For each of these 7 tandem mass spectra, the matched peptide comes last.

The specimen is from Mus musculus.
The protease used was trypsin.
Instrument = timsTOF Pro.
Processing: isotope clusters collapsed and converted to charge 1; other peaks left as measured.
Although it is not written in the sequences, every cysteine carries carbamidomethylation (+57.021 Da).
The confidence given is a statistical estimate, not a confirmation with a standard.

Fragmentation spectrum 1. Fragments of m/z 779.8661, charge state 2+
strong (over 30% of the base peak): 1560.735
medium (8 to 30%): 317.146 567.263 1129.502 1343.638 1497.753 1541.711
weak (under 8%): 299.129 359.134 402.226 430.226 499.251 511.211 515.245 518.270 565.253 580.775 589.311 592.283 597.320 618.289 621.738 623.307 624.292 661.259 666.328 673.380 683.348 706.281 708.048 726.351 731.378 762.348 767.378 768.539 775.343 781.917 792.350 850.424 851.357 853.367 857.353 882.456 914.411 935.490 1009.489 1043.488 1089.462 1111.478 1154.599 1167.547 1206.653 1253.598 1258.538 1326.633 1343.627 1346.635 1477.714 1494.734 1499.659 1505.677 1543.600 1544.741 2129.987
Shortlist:
1) SQTLSQM(+15.99)TVM(+15.99)LCK	firm
Modified residues: oxidation on M7 and oxidation on M10
Protein match: Protein FAM114A2 (Fam114a2, Q8VE88)
Position in protein: 410-422
Protein's organism: Mus musculus
Annotation:
b3-H2O	299.13
b3	317.15
b4	430.23
b5-H2O	499.25
y9²⁺	565.25
y4	567.26
y5	666.33
y6	767.38
b7	792.35
y7	914.41
y9-H2O	1111.48
y9	1129.50
y11	1343.64

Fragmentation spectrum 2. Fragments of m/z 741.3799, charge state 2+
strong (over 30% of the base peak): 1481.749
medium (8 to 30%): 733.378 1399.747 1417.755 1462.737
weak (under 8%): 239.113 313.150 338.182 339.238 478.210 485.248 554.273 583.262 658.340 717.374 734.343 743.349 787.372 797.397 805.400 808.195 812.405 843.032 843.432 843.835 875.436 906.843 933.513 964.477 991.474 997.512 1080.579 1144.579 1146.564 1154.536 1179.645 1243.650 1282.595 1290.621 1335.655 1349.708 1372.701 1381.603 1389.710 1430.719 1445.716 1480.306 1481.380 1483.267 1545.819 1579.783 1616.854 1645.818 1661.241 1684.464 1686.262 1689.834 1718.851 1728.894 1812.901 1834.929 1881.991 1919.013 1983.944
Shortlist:
1) HTVFSIITNFM(+15.99)R	good
Modified residues: oxidation on M11
Protein match: MMS19 nucleotide excision repair protein homolog (Mms19, Q9D071)
Position in protein: 150-161
Protein's organism: Mus musculus
Annotation:
b2	239.11
b3	338.18
b4	485.25
b5-H2O	554.27
y4	583.26
y6	797.40
y8-CH4SO	933.51
y8	997.51
y9-CH4SO	1080.58
y9	1144.58
y10-CH4SO	1179.65
y10	1243.65
b11-NH3	1290.62
precursor	1481.75

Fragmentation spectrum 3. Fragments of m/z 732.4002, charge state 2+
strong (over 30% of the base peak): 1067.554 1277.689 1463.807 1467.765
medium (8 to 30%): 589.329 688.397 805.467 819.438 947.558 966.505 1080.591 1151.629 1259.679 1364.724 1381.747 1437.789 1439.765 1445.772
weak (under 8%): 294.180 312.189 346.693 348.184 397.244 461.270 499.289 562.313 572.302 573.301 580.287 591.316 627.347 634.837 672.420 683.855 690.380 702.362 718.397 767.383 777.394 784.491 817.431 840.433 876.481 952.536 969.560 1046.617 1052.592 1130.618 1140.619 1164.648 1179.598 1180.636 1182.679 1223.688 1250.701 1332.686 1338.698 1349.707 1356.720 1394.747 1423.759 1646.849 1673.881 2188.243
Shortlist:
1) VSPLTFMVQLSNK	firm
Modified residues: none
Protein match: DNA polymerase alpha catalytic subunit (Pola1, P33609)
Position in protein: 1321-1333
Protein's organism: Mus musculus
Annotation:
internal PLT-H2O	294.18
internal PLT	312.19
y3	348.18
b4	397.24
y4	461.27
y5-NH3	572.30
y5	589.33
b6-H2O	627.35
y6	688.40
y7	819.44
y8	966.51
y9	1067.55
y10	1180.64
y11-H2O	1259.68
y11	1277.69
y12	1364.72

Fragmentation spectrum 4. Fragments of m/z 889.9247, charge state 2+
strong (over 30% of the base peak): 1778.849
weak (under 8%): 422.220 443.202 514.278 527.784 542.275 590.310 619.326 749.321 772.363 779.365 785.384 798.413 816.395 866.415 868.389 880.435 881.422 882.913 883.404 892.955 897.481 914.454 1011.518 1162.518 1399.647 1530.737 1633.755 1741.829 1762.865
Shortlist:
1) FTGHVSWVGNTSMEVK	good
Modified residues: none
Protein match: Acyl-coenzyme A thioesterase 9, mitochondrial (Acot9, Q9R0X4)
Position in protein: 166-181
Protein's organism: Mus musculus
Annotation:
b4	443.20
a5	514.28
b5	542.28
y15²⁺	816.40
precursor-NH3²⁺	881.42
b8	914.45
y14	1530.74
precursor	1778.85

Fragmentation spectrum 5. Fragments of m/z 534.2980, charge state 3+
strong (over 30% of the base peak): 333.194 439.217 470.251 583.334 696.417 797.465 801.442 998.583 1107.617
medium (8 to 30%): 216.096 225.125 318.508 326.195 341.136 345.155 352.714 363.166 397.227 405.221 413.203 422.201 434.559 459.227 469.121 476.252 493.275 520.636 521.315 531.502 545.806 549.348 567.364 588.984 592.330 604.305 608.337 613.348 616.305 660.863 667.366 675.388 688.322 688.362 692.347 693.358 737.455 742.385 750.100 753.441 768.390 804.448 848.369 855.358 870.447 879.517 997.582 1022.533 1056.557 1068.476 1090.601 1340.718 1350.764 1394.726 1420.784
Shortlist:
1) FSQLQSLTLIHWK	firm
Modified residues: none
Protein match: F-box/LRR-repeat protein 6 (Fbxl6, Q9QXW0)
Position in protein: 185-197
Protein's organism: Mus musculus
Annotation:
y2	333.19
b3-H2O	345.16
b3	363.17
b4-NH3	459.23
y3	470.25
b4	476.25
y4	583.33
b5	604.31
y11-NH3²⁺	675.39
y5	696.42
y6	797.47
y8	997.58

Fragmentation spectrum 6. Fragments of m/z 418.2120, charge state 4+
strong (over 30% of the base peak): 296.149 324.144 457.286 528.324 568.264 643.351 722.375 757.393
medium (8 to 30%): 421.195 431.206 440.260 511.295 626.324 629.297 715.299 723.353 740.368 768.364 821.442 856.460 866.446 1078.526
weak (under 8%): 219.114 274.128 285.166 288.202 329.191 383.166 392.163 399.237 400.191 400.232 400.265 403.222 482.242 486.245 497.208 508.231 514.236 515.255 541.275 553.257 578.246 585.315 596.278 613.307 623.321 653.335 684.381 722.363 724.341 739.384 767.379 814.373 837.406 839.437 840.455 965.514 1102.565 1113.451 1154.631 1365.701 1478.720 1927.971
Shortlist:
1) HWPFM(+15.99)VVNDAGRPK	firm
Modified residues: oxidation on M5
Protein match: Heat shock cognate 71 kDa protein (Hspa8, P63017)
Position in protein: 89-102
Protein's organism: Mus musculus
Annotation:
internal AGR	285.17
a2	296.15
b2	324.14
internal PFM(+15.99)	392.16
internal DAGR	400.19
y3	400.27
b3	421.20
internal WPF	431.21
y4-NH3	440.26
y4	457.29
y5-NH3	511.30
y5	528.32
b4	568.26
y6-NH3	626.32
y6	643.35
b5	715.30
y7-H2O	739.38
y7-NH3	740.37
y7	757.39
b6	814.37
y8-NH3	839.44
y8	856.46
y10	1102.57

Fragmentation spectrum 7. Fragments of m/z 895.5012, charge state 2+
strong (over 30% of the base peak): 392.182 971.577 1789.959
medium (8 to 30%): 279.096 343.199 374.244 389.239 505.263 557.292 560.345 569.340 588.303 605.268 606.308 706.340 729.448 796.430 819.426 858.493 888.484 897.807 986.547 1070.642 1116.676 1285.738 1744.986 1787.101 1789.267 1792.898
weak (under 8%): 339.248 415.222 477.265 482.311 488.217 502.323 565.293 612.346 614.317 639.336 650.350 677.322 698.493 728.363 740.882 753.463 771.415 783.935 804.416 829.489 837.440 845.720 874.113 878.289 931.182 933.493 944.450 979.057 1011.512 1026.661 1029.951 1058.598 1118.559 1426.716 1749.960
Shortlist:
1) IYDITNVLEGIGLIEK	firm
Modified residues: none
Protein match: Transcription factor E2F4 (E2f4, Q8R0K9)
Position in protein: 58-73
Protein's organism: Mus musculus
Annotation:
y3	389.24
b3	392.18
y4	502.32
b4	505.26
b5-H2O	588.30
b5	606.31
y7	729.45
b7	819.43
y8	858.49
y9	971.58
y10	1070.64
b10	1118.56
y12	1285.74